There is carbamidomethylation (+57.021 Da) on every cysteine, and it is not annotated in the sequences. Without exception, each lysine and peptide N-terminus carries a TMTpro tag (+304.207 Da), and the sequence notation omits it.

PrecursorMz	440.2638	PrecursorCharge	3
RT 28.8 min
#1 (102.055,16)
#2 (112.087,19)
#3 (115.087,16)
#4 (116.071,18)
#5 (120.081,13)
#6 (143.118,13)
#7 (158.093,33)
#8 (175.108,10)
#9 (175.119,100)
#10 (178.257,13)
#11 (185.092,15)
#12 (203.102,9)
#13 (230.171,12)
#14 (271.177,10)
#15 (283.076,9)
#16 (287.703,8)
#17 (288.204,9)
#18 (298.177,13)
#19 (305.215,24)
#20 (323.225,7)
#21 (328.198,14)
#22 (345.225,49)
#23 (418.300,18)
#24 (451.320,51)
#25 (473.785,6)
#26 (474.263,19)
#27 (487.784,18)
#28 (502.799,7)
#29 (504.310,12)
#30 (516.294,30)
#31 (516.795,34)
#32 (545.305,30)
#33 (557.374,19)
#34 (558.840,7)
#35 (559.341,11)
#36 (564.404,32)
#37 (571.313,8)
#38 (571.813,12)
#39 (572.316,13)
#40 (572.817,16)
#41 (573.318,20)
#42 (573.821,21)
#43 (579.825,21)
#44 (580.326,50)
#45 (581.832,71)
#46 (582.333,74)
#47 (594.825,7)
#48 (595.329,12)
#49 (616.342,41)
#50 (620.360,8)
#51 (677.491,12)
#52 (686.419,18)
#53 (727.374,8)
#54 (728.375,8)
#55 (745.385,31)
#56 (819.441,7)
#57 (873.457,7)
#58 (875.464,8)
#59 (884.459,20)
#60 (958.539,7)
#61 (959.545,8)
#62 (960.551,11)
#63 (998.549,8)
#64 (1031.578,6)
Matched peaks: 175.119 -> y1+; 288.204 -> y2+; 345.225 -> y3+; 474.263 -> y4+; 545.305 -> y5+; 616.342 -> y6+; 745.385 -> y7+; 418.300 -> b1+; 287.703 -> b2++; 487.784 -> b6++; 1031.578 -> b7+; 516.294 -> b7++; 158.093 -> y1-NH3+; 271.177 -> y2-NH3+; 328.198 -> y3-NH3+; 727.374 -> y7-H2O+; 884.459 -> y8-NH3+; 557.374 -> b2-NH3+; 686.419 -> b3-NH3+; 102.055 -> E immonium; 112.087 -> R-NH3 immonium; 305.215 -> cleaved tag; 516.795 -> b7++ iso1
Peptide call: LREAAEGLR
Assignment confidence: 0.99
Calculated mass: 1317.7689 Da; Error: +0.5 ppm; Intensity explained: 46%; Measured neutral mass: 1317.770 Da; Order not fixed by the main ion series: none

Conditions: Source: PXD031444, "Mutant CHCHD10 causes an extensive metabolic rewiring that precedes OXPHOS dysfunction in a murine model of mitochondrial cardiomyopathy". The sample was sourced from Mus musculus. Conditions of this sample: material: heart. The protein sample was treated with trypsin for digestion. How were the spectra acquired? On Orbitrap Fusion Lumos, using HCD.